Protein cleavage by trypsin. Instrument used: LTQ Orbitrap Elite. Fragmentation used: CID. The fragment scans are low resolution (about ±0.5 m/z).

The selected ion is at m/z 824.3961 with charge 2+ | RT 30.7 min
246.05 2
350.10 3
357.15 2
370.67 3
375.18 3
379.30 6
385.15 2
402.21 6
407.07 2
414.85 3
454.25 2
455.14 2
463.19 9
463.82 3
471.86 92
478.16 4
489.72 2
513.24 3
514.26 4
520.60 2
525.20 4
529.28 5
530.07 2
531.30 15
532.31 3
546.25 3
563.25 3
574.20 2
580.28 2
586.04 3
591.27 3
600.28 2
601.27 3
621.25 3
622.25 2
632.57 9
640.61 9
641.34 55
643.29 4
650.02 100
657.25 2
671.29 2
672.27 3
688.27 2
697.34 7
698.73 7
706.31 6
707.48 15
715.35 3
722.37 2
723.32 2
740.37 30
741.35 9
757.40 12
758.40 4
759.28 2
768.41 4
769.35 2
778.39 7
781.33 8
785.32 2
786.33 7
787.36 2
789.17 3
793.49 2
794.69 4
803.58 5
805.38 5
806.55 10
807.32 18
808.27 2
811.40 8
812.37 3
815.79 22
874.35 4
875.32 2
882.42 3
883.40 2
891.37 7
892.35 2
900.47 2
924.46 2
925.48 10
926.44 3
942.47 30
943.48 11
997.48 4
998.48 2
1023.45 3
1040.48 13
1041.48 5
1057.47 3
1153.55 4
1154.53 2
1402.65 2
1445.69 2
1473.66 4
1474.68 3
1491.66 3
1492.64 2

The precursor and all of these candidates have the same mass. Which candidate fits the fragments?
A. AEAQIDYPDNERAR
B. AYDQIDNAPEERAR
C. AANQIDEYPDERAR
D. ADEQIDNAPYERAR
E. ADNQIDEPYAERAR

Result: B, AYDQIDNAPEERAR. Matched b and y ions per candidate: 7 for A, 20 for B, 8 for C, 9 for D and 9 for E.

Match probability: 99%
Assigned peaks: y11++ = 650.02, y8++ = 471.86, y6-NH3 = 740.37, y8 = 942.47, y4 = 531.30, y12++ = 707.48, y9-NH3 = 1040.48, y6 = 757.40, y8 M+1 = 943.48, y8-NH3 = 925.48, y8-H2O++ or y8-NH3++ = 463.19, y6-NH3 M+1 = 741.35, y7-NH3 = 811.40, b8 = 891.37, y3 = 402.21, b6 = 706.31, y9-NH3 M+1 = 1041.48, y9++ = 529.28, y4-NH3 = 514.26, y6 M+1 = 758.40, b8-NH3 = 874.35, b13 = 1473.66, b4 = 478.16, y10-NH3 = 1153.55, y5-NH3 = 643.29, y4 M+1 = 532.31, y8-NH3 M+1 = 926.44, b5 = 591.27, b3 = 350.10, y7-NH3 M+1 = 812.37, a5 = 563.25, y9 = 1057.47, y4-H2O = 513.24, b13 M+1 = 1474.68, b5-NH3 = 574.20, y3-NH3 = 385.15, y10-NH3 M+1 = 1154.53, b8 M+1 = 892.35, b12 = 1402.65, b8-NH3 M+1 = 875.32